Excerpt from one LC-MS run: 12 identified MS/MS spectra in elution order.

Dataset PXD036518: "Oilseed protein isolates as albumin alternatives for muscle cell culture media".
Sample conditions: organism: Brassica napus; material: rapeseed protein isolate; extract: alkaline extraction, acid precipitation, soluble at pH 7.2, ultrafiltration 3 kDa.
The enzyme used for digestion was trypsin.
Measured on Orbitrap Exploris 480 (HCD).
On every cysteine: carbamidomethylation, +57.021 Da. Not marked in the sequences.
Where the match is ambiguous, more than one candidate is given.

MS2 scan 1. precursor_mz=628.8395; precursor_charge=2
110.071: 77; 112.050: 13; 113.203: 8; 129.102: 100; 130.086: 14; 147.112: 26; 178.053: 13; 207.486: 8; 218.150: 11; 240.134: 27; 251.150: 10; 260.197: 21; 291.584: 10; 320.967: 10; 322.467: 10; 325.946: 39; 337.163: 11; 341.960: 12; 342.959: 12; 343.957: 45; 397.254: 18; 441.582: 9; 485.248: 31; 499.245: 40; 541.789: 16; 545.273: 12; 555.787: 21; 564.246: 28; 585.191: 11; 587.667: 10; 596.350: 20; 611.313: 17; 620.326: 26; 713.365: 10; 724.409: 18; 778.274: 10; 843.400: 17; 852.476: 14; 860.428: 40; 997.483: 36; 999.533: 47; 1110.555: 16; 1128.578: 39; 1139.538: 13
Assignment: KEFQQAQHLK
How sure: high
Modified residues: none
Cleavages seen: 7 of 9
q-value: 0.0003
Assignments: 110.07 [imm(H)] | 129.10 [y1-H2O] | 130.09 [y1-NH3] | 147.11 [y1] | 240.13 [b2-H2O] | 251.15 [internal-HL] | 260.20 [y2] | 337.16 [internal-AQH] | 397.25 [y3] | 499.25 [b8 2+] | 555.79 [b9 2+] | 596.35 [y5] | 620.33 [precursor-NH3 2+] | 724.41 [y6] | 843.40 [b7-NH3] | 860.43 [b7] | 997.48 [b8] | 999.53 [y8] | 1128.58 [y9]

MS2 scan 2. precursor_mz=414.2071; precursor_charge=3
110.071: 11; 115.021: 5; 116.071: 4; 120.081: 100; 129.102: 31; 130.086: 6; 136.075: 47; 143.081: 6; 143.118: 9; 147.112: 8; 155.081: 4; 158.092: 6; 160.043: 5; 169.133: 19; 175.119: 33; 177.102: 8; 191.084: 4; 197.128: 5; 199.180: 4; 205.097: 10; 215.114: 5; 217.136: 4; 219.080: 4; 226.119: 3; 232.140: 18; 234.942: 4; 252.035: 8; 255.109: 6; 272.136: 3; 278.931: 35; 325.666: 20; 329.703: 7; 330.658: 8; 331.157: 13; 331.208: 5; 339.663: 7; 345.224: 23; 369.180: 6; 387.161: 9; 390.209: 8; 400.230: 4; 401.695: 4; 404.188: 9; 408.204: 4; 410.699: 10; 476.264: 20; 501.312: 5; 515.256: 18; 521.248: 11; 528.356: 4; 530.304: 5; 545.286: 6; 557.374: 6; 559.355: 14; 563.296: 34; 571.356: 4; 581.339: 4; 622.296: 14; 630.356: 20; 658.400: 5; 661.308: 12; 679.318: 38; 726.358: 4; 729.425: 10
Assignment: DRDKYSMIGR
How sure: high
Modified residues: none
Cleavages seen: 8 of 9
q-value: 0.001
Assignments: 136.08 [imm(Y)] | 158.09 [y1-NH3] | 175.12 [y1] | 215.11 [y2-NH3] | 232.14 [y2] | 255.11 [b2-NH3] | 272.14 [b2] | 330.66 [b5-H2O 2+] | 339.66 [b5 2+] | 345.22 [y3] | 387.16 [b3] | 400.23 [internal-RDK] | 408.20 [precursor-H2O 3+] | 476.26 [y4] | 515.26 [b4] | 545.29 [y5-H2O] | 563.30 [y5] | 726.36 [y6]

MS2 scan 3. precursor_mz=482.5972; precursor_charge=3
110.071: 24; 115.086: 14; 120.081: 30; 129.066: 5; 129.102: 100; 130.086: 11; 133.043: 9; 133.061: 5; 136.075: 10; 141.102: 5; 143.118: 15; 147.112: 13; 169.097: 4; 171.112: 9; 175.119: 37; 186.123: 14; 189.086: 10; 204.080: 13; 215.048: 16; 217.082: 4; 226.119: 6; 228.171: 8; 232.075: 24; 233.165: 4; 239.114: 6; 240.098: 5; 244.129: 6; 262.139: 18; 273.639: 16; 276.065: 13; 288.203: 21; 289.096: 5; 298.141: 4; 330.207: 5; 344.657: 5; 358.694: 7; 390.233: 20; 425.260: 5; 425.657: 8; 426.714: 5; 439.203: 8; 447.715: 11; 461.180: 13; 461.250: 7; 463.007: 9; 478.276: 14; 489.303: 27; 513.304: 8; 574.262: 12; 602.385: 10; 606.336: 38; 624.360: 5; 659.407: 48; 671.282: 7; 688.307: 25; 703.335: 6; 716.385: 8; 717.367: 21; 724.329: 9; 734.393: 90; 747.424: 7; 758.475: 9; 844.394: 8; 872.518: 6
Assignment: GKDCINVGIVKDK
How sure: high
Modified residues: only the fixed ones
Cleavages seen: 10 of 12
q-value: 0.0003
Assignments: 129.10 [y1-H2O] | 130.09 [y1-NH3] | 133.04 [imm(C(cam))] | 147.11 [y1] | 169.10 [b2-NH3] | 186.12 [b2] | 244.13 [y2-H2O] | 262.14 [y2] | 330.21 [y6 2+] | 344.66 [b6 2+] | 390.23 [y3] | 461.18 [b4] | 489.30 [y4] | 574.26 [b5] | 602.39 [y5] | 659.41 [y6] | 671.28 [b6-NH3] | 688.31 [b6] | 758.48 [y7] | 844.39 [b8] | 872.52 [y8]

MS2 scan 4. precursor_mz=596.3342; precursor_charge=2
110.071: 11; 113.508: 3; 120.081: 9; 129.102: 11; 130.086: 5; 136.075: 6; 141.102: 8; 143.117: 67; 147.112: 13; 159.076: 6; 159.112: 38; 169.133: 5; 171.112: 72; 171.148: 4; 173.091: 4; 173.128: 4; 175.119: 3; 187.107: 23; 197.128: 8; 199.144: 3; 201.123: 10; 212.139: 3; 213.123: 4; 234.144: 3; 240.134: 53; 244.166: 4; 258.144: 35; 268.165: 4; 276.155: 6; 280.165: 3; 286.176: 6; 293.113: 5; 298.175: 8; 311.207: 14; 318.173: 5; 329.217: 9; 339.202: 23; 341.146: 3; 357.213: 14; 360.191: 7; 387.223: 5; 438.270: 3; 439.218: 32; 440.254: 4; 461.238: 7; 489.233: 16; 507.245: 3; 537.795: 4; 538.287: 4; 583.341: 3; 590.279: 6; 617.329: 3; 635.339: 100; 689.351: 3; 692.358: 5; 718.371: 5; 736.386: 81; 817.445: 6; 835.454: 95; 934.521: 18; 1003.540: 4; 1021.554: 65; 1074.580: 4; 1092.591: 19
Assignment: VASVVTPVYEK
How sure: high
Modified residues: none
Cleavages seen: 10 of 10
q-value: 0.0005
Assignments: 129.10 [y1-H2O] | 130.09 [y1-NH3] | 136.08 [imm(Y)] | 143.12 [a2] | 147.11 [y1] | 159.08 [internal-AS] | 159.11 [internal-SV-CO] | 169.13 [internal-PV-CO] | 171.11 [b2] | 171.15 [internal-VV-CO] | 173.13 [internal-VT-CO] | 187.11 [internal-SV] | 197.13 [internal-PV] | 199.14 [internal-VV] | 201.12 [internal-VT] | 240.13 [b3-H2O] | 258.14 [b3] | 268.17 [internal-SVV-H2O] | 276.16 [y2] | 280.17 [internal-VTP-H2O] | 286.18 [internal-SVV] | 293.11 [internal-YE] | 298.18 [internal-VTP] | 318.17 [y5 2+] | 329.22 [a4] | 339.20 [b4-H2O] | 357.21 [b4] | 360.19 [internal-PVY] | 387.22 [internal-SVVT] | 438.27 [b5-H2O] | 439.22 [y3] | 461.24 [internal-TPVY] | 489.23 [internal-PVYE] | 537.80 [y10-H2O 2+] | 538.29 [y4] | 617.33 [y5-H2O] | 635.34 [y5] | 718.37 [y6-H2O] | 736.39 [y6] | 817.45 [y7-H2O] | 835.45 [y7] | 934.52 [y8] | 1003.54 [y9-H2O] | 1021.55 [y9] | 1074.58 [y10-H2O] | 1092.59 [y10]

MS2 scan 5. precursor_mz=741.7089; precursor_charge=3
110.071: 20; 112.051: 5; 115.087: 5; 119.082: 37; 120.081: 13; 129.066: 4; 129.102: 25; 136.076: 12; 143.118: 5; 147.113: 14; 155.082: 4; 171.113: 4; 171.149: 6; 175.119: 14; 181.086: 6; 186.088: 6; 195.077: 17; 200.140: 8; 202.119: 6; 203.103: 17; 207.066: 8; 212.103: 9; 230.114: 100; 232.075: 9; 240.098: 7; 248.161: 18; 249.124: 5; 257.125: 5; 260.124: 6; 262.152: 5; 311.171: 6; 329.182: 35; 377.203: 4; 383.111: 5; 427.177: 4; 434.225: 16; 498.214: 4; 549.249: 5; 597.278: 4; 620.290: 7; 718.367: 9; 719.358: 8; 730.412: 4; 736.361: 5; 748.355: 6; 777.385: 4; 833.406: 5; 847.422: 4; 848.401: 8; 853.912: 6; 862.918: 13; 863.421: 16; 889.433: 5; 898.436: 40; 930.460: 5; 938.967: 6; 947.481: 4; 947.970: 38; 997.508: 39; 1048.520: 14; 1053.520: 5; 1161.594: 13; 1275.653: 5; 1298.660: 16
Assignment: TQVVAGTMHHLTVEVADGETK
How sure: high
Modified residues: none
Cleavages seen: 16 of 20
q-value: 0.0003
Assignments: 110.07 [imm(H)] | 129.07 [internal-AG] | 129.10 [y1-H2O] | 143.12 [internal-VA-CO] | 147.11 [y1] | 171.11 [internal-VA] | 202.12 [a2] | 212.10 [b2-H2O] | 230.11 [b2] | 248.16 [y2] | 311.17 [b3-H2O] | 329.18 [b3] | 377.20 [y3] | 427.18 [internal-GTMH] | 434.23 [y4] | 549.25 [y5] | 620.29 [y6] | 718.37 [y13 2+] | 719.36 [y7] | 848.40 [y8] | 853.91 [y16-H2O 2+] | 862.92 [y16 2+] | 863.42 [y16 2+ isotope] | 889.43 [y17-H2O 2+] | 898.44 [y17 2+] | 938.97 [y18-H2O 2+] | 947.97 [y18 2+] | 997.51 [y19 2+] | 1048.52 [y10] | 1161.59 [y11] | 1298.66 [y12]

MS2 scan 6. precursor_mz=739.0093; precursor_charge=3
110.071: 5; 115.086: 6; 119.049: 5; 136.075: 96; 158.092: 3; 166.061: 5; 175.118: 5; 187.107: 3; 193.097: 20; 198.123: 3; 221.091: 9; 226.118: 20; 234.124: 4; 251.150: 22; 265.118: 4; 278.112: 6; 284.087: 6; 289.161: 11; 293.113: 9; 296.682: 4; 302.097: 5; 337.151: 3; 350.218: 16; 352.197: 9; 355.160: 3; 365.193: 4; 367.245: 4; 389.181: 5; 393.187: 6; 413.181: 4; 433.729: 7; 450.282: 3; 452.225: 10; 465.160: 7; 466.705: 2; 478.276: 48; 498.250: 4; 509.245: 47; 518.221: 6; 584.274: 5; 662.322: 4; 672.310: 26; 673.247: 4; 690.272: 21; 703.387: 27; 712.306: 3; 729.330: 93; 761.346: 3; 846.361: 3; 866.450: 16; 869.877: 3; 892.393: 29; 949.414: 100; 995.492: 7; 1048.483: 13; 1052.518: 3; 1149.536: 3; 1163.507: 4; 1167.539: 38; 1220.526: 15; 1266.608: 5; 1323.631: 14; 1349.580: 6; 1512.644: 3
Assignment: IHVQPQYEGDVGYGYGYGGR
How sure: high
Modified residues: none
Cleavages seen: 16 of 19
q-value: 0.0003
Protein match: (rape) hypothetical protein (DARMORV10_C09P03710.1, A0A816IPR8)
Location: 17-36
Species: Brassica napus
Assignments: 110.07 [imm(H)] | 136.08 [imm(Y)] | 158.09 [y1-NH3] | 175.12 [y1] | 193.10 [internal-GY-CO] | 198.12 [internal-QP-CO] | 221.09 [internal-GY] | 226.12 [internal-QP] | 251.15 [b2] | 265.12 [internal-YE-CO] | 278.11 [internal-GYG] | 284.09 [internal-EGD-H2O] | 289.16 [y3] | 293.11 [internal-YE] | 302.10 [internal-EGD] | 350.22 [b3] | 352.20 [b6 2+] | 365.19 [internal-HVQ] | 389.18 [internal-PQY] | 433.73 [b7 2+] | 450.28 [a4] | 452.23 [y4] | 465.16 [internal-YEGD] | 478.28 [b4] | 498.25 [b8 2+] | 509.25 [y5] | 518.22 [internal-PQYE] | 584.27 [b10 2+] | 662.32 [b12 2+] | 672.31 [y6] | 690.27 [internal-PQYEGD] | 703.39 [b6] | 712.31 [y7-NH3] | 729.33 [y7] | 866.45 [b7] | 892.39 [y8] | 949.41 [y9] | 995.49 [b8] | 1048.48 [y10] | 1052.52 [b9] | 1149.54 [b10-H2O] | 1163.51 [y11] | 1167.54 [b10] | 1220.53 [y12] | 1266.61 [b11] | 1323.63 [b12] | 1349.58 [y13] | 1512.64 [y14]

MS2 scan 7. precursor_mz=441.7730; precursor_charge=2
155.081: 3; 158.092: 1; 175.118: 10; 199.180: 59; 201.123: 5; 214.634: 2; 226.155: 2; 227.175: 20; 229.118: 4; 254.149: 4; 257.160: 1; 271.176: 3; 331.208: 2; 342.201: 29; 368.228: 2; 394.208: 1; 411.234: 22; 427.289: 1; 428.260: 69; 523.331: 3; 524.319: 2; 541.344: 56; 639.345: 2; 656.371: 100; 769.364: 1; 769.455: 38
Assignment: ILDIPGVR
How sure: high
Modified residues: none
Cleavages seen: 6 of 7
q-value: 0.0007
Assignments: 155.08 [internal-PG] | 158.09 [y1-NH3] | 175.12 [y1] | 199.18 [a2] | 201.12 [internal-LD-CO] | 214.63 [y4 2+] | 227.18 [b2] | 229.12 [internal-LD] | 254.15 [internal-PGV] | 257.16 [y2-NH3] | 271.18 [y5 2+] | 331.21 [y3] | 342.20 [b3] | 411.23 [y4-NH3] | 428.26 [y4] | 524.32 [y5-NH3] | 541.34 [y5] | 639.35 [y6-NH3] | 656.37 [y6] | 769.46 [y7]

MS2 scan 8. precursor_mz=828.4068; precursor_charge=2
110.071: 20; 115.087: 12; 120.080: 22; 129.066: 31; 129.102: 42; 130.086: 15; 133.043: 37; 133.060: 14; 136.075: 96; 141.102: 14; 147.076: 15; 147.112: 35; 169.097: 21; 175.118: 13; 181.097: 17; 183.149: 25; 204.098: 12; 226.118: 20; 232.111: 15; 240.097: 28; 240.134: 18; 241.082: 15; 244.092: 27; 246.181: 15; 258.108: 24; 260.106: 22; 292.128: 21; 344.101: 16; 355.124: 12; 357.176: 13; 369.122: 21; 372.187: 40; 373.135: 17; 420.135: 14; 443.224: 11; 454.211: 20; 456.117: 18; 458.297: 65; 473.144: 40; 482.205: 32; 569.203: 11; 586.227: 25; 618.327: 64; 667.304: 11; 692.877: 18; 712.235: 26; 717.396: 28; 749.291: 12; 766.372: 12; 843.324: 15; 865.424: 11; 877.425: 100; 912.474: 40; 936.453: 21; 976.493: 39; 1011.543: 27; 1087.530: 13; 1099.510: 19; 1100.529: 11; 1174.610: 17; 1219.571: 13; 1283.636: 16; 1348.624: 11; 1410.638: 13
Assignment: (-17.03)-QCPLYVGHETLEVK
How sure: high
Modified residues: cyclisation to pyroglutamate on the N-terminus
Cleavages seen: 7 of 13
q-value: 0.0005
Assignments: 110.07 [imm(H)] | 129.10 [y1-H2O] | 130.09 [y1-NH3] | 133.04 [imm(C(cam))] | 136.08 [imm(Y)] | 147.11 [y1] | 246.18 [y2] | 369.12 [b3] | 454.21 [a4] | 482.21 [b4] | 692.88 [y12 2+] | 912.47 [y8] | 1011.54 [y9] | 1174.61 [y10] | 1410.64 [b12]

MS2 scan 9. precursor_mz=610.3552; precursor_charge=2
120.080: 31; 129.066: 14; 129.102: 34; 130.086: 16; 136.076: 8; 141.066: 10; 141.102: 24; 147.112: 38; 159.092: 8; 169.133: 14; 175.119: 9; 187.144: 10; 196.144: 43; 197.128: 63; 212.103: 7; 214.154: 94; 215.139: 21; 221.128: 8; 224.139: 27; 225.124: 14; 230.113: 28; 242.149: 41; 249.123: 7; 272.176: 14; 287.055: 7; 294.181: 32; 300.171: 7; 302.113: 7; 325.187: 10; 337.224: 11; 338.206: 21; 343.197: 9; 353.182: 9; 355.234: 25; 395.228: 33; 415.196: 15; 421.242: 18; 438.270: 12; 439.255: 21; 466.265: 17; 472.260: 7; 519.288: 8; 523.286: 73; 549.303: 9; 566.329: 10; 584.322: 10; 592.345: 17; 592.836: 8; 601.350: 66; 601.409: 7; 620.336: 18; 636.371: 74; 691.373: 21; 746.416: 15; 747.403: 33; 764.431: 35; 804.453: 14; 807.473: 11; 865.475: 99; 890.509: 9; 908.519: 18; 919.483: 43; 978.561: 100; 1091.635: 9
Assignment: QLLTQLGATFK
How sure: high
Modified residues: none
Cleavages seen: 10 of 10
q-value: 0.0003
Assignments: 120.08 [imm(F)] | 129.07 [internal-GA] | 129.10 [y1-H2O] | 130.09 [y1-NH3] | 147.11 [y1] | 187.14 [internal-LT-CO] | 197.13 [internal-LT-H2O] | 212.10 [internal-TQ-H2O] | 214.15 [a2] | 215.14 [internal-LT] | 221.13 [internal-TF-CO] | 224.14 [b2-H2O] | 225.12 [b2-NH3] | 230.11 [internal-TQ] | 242.15 [b2] | 249.12 [internal-TF] | 294.18 [y2] | 325.19 [internal-LTQ-H2O] | 337.22 [b3-H2O] | 338.21 [b3-NH3] | 343.20 [internal-LTQ] | 355.23 [b3] | 395.23 [y3] | 438.27 [b4-H2O] | 439.26 [b4-NH3] | 466.27 [y4] | 523.29 [y5] | 566.33 [b5-H2O] | 601.35 [precursor-H2O 2+] | 636.37 [y6] | 746.42 [y7-H2O] | 747.40 [y7-NH3] | 764.43 [y7] | 807.47 [b8-H2O] | 865.48 [y8] | 908.52 [b9-H2O] | 978.56 [y9] | 1091.64 [y10]

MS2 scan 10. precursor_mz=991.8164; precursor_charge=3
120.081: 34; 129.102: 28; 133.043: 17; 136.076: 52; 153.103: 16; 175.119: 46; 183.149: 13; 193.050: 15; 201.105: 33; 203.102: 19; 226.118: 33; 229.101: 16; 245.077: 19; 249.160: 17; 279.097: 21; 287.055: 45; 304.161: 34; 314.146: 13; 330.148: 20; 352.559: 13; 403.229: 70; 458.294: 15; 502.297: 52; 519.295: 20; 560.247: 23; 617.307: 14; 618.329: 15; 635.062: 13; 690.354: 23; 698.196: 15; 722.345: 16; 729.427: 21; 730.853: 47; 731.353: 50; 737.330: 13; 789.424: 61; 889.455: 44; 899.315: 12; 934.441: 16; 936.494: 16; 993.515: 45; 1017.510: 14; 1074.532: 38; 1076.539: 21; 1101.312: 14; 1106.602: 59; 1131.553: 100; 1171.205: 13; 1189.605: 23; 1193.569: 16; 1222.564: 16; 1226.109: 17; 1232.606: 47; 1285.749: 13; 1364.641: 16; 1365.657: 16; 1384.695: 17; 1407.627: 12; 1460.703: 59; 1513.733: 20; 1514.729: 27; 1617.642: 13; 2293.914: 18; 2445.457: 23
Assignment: KTNQAFVFGIYDEPMTGGQCNLVVER
How sure: high
Modified residues: only the fixed ones
Cleavages seen: 17 of 25
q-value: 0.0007
Assignments: 120.08 [imm(F)] | 133.04 [imm(C(cam))] | 136.08 [imm(Y)] | 175.12 [y1] | 201.11 [internal-PM-CO] | 229.10 [internal-PM] | 245.08 [internal-DE] | 279.10 [internal-YD] | 304.16 [y2] | 314.15 [internal-NQA] | 330.15 [internal-PMT] | 403.23 [y3] | 502.30 [y4] | 690.35 [b6] | 722.35 [y13-NH3 2+] | 729.43 [y6] | 730.85 [y13 2+] | 731.35 [y13 2+ isotope] | 789.42 [b7] | 889.46 [y7] | 936.49 [b8] | 993.52 [b9] | 1017.51 [y8] | 1074.53 [y9] | 1106.60 [b10] | 1131.55 [y10] | 1232.61 [y11] | 1384.70 [b12] | 1460.70 [y13] | 1513.73 [b13] | 1514.73 [b13 isotope]

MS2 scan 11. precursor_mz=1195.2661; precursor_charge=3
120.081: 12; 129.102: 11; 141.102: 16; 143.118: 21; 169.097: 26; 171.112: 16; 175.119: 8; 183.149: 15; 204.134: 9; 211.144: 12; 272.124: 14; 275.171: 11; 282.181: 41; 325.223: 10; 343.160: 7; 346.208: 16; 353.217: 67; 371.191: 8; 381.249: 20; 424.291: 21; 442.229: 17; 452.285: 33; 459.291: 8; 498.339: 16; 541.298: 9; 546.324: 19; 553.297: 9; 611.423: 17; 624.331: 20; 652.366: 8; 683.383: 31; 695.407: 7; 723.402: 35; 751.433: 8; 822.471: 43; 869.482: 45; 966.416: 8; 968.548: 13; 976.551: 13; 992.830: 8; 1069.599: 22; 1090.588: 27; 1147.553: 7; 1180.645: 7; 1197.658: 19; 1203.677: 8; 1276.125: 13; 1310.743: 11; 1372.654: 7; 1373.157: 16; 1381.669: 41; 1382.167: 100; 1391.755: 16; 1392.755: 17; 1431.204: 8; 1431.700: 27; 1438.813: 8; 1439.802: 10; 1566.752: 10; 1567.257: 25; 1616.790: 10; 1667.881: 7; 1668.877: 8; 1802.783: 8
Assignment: APIAVGDVVPDGSISFFDENDQLQTVSVHSLAAGK
How sure: high
Modified residues: none
Cleavages seen: 19 of 34
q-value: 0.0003
Assignments: 120.08 [imm(F)] | 129.10 [y1-H2O] | 141.10 [a2] | 143.12 [internal-AV-CO] | 169.10 [b2] | 171.11 [internal-AV] | 183.15 [internal-PI-CO] | 204.13 [y2] | 211.14 [internal-PI] | 272.12 [internal-VGD] | 275.17 [y3] | 282.18 [b3] | 325.22 [a4] | 343.16 [internal-AVGD] | 346.21 [y4] | 353.22 [b4] | 371.19 [internal-VGDV] | 381.25 [internal-PIAV] | 424.29 [a5] | 452.29 [b5] | 459.29 [y5] | 546.32 [y6] | 553.30 [internal-PIAVGD] | 624.33 [b7] | 683.38 [y7] | 695.41 [a8] | 723.40 [b8] | 822.47 [b9] | 869.48 [y9] | 968.55 [y10] | 1069.60 [y11] | 1197.66 [y12] | 1310.74 [y13] | 1372.65 [y26-H2O 2+] | 1373.16 [y26-NH3 2+] | 1381.67 [y26 2+] | 1382.17 [y26 2+ isotope] | 1431.20 [y27 2+] | 1566.75 [y30 2+] | 1567.26 [y30 2+ isotope] | 1667.88 [y16] | 1668.88 [y16 isotope]

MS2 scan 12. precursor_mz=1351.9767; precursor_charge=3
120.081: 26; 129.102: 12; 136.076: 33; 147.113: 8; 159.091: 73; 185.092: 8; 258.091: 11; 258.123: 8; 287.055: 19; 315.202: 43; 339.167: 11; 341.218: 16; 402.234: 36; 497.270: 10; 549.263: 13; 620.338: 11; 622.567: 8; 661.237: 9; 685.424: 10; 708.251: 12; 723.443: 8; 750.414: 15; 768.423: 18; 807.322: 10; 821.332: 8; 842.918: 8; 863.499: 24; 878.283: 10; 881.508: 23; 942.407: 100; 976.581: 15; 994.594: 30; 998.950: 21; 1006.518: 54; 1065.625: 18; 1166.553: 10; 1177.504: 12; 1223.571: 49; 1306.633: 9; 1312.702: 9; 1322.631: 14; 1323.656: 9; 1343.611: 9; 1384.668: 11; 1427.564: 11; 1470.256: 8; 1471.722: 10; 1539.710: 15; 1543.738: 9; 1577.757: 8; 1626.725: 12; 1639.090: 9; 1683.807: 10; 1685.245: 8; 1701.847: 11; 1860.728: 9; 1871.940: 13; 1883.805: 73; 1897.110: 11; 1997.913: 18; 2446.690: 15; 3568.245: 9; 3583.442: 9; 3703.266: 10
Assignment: IGTPAQSLLLAMDTSSDVAWLPCSGCVGCPSTTAFSPAK
How sure: fairly high
Modified residues: only the fixed ones
Cleavages seen: 17 of 38
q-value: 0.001
Assignments: 120.08 [imm(F)] | 129.10 [y1-H2O] | 147.11 [y1] | 159.09 [imm(W)] | 185.09 [internal-PS] | 258.09 [internal-PC] | 258.12 [internal-AW] | 315.20 [y3] | 402.23 [y4] | 497.27 [internal-PAQSL] | 620.34 [y6] | 750.41 [b8-H2O] | 768.42 [b8] | 863.50 [b9-H2O] | 881.51 [b9] | 942.41 [y18 2+] | 976.58 [b10-H2O] | 994.59 [b10] | 998.95 [y19 2+] | 1006.52 [y10] | 1065.63 [b11] | 1166.55 [y11] | 1223.57 [y12] | 1322.63 [y13] | 1626.73 [y16] | 1701.85 [b17] | 1871.94 [b19] | 1883.81 [y18]